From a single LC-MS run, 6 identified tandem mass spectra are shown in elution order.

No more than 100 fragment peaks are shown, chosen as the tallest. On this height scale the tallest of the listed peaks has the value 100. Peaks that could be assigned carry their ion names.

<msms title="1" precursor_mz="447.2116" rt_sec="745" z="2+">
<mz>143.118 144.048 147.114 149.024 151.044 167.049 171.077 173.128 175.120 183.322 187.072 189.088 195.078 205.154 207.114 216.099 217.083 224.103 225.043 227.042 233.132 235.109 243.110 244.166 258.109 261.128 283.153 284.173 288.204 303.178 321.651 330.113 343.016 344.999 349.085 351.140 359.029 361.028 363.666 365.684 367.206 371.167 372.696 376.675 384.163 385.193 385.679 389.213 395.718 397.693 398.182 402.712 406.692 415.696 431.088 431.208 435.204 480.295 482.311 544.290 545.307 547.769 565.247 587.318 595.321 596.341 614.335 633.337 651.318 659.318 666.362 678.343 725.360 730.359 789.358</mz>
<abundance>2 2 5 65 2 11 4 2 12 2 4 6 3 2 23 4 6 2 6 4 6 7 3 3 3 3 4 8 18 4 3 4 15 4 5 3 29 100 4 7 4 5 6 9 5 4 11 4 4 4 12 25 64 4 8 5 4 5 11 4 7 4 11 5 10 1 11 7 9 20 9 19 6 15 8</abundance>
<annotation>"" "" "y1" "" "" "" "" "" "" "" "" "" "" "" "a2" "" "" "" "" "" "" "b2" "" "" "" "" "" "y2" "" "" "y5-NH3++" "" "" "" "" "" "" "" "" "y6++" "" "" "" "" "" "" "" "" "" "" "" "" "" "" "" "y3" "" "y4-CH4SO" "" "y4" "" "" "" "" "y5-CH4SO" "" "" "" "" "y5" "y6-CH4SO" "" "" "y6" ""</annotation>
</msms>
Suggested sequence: YADIM[+15.9949]HK (90%)

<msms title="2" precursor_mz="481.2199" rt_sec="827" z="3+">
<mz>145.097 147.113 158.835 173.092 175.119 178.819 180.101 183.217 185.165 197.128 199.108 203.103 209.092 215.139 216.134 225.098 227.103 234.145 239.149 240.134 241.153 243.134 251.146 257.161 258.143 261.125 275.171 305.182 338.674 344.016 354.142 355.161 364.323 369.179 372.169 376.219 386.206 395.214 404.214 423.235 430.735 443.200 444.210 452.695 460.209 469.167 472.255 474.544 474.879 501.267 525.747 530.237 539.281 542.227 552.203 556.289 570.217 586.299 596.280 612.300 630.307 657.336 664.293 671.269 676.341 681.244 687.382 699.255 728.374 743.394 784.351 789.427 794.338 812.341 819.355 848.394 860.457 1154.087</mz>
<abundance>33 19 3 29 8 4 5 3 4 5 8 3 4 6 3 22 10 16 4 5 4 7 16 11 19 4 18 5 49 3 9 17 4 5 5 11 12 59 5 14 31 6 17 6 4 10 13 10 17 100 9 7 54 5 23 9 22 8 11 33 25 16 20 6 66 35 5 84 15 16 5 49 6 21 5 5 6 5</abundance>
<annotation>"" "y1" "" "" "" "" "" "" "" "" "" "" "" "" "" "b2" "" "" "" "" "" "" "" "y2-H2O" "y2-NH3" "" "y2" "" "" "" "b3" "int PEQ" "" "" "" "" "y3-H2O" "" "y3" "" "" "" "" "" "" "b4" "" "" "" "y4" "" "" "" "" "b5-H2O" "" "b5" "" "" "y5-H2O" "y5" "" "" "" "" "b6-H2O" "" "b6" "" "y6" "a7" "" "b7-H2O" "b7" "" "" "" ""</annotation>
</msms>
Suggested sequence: SHEDTEIEPEQK (99%)
Likely also present: TALHYAASK, 2+, precursor 481.26. Ions: b2 173.092, y2 234.145, y3 305.182, y4 376.219, b4 423.235, y5 539.281, b5 586.299, b6 657.336, y6 676.341, b7 728.374, y7 789.427, y8 860.457

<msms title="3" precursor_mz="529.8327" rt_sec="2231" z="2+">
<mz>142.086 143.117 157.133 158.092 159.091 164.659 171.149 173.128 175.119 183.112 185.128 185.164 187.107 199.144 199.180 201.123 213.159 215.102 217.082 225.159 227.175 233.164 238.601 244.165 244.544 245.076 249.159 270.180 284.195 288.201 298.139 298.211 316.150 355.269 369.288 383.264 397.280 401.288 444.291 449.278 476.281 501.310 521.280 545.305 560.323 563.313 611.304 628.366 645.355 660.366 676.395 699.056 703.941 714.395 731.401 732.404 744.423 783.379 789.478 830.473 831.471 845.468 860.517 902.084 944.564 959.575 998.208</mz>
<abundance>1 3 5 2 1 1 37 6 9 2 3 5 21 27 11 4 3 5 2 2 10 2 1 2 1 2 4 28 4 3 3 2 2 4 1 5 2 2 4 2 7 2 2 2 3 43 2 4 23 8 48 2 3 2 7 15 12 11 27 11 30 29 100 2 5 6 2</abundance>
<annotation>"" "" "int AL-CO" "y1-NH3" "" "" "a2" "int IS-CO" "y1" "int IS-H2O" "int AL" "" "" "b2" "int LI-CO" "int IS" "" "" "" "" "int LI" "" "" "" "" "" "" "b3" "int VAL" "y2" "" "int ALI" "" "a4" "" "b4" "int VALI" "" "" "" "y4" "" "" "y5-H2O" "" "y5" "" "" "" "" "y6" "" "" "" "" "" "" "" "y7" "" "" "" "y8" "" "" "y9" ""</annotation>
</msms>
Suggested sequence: VVALISSTLR (99%)

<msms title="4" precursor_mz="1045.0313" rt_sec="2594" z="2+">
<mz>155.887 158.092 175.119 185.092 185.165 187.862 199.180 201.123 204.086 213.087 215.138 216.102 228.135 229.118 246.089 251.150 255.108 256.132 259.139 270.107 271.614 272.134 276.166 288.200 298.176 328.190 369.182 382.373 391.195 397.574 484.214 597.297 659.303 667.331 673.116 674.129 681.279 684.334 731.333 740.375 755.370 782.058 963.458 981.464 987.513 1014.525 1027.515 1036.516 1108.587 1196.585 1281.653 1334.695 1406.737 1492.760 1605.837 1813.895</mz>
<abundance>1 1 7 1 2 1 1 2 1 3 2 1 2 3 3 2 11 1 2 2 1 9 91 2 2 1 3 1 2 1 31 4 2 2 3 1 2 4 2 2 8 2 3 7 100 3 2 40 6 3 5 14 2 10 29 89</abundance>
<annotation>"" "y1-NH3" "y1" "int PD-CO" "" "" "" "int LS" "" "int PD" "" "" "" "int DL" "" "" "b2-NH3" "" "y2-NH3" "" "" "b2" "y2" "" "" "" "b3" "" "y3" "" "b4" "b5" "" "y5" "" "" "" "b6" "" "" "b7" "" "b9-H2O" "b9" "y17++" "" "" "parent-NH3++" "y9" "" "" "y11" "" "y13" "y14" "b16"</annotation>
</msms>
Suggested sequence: DRPDLSAPESLQLYLDTR (99%)

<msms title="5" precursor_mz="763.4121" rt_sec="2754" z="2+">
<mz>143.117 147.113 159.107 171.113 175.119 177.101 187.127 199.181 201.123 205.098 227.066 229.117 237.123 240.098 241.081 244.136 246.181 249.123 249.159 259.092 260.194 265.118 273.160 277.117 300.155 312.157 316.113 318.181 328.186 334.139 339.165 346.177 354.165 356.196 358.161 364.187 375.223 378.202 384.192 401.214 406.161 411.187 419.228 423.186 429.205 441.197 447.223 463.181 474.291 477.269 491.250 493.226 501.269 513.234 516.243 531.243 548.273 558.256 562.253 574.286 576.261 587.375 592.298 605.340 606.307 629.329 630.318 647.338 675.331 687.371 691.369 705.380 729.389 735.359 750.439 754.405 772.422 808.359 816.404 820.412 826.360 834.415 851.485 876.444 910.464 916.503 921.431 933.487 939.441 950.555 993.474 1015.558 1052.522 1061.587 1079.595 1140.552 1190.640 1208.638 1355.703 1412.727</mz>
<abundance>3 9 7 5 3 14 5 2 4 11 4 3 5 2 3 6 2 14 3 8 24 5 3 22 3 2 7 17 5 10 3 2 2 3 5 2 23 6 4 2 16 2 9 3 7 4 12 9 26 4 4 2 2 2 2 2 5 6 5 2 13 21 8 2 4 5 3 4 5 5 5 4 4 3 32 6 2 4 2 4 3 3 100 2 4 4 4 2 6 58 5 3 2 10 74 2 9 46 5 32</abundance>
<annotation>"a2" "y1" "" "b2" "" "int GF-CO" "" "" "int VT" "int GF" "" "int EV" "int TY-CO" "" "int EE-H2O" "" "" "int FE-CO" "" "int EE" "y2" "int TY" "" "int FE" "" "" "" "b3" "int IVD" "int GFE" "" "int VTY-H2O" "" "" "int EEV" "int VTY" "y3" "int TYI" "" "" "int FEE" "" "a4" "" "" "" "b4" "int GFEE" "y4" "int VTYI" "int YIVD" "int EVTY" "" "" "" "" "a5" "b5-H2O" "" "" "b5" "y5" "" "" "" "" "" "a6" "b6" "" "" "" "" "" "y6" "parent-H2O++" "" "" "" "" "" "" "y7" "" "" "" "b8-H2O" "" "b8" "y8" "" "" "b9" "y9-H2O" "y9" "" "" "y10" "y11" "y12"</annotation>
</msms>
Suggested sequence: LGFEEVTYIVDLK (99%)

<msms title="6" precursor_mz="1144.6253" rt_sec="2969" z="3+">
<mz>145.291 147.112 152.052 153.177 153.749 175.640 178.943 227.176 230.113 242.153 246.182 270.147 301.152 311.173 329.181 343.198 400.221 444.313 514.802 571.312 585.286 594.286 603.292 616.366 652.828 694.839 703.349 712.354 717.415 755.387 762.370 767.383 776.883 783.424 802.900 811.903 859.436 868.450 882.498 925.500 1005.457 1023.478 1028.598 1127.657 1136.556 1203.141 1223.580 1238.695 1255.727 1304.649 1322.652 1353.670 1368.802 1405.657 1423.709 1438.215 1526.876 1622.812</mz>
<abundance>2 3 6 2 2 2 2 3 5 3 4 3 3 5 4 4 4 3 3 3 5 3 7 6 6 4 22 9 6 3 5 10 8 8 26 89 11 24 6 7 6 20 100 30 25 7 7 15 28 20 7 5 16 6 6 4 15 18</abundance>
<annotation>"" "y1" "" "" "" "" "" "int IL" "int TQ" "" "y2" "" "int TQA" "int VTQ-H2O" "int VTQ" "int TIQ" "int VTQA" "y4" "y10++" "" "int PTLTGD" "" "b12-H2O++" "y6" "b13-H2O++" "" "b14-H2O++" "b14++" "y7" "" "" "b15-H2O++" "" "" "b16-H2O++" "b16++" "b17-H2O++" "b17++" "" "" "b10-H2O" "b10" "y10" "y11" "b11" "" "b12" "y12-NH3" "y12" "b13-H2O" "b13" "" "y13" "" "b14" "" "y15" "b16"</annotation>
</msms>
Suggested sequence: EGSDIHVDAVLSVTQAILGGTIQVPTLTGDVVVK (99%)

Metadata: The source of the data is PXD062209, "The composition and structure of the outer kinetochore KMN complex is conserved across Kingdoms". The sample comes from Arabidopsis thaliana. Recorded for this sample: material: cell suspension culture; extract: GSrhino affinity purification, on-bead digest. The digesting enzyme was trypsin. Measured on Q Exactive.